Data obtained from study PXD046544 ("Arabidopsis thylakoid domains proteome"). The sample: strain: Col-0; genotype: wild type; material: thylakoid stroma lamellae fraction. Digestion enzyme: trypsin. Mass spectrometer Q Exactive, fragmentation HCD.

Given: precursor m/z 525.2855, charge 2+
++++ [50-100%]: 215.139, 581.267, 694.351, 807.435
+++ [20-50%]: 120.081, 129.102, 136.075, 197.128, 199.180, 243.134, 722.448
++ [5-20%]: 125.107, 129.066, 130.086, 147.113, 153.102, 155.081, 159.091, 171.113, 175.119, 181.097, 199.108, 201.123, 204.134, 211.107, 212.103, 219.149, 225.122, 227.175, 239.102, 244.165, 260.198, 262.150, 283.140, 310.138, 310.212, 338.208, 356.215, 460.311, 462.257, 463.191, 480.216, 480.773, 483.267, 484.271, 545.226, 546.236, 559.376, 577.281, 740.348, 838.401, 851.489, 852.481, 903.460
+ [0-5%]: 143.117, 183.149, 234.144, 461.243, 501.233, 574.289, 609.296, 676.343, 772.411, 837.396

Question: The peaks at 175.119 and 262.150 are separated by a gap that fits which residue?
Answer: The spacing comes out at 87.031. That corresponds to serine (S), residue mass 87.032.

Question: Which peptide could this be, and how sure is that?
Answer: EIIITW[Dioxidation]SR
Assignment confidence: fairly high

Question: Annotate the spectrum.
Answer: 159.09 imm. W; 175.12 y1; 199.18 int II-CO; 215.14 a2; 225.12 b2-H2O; 227.18 int II; 243.13 b2; 262.15 y2; 338.21 b3-H2O; 356.22 b3; 463.19 y3-NH3; 480.22 y3; 581.27 y4; 676.34 y5-H2O; 694.35 y5; 807.44 y6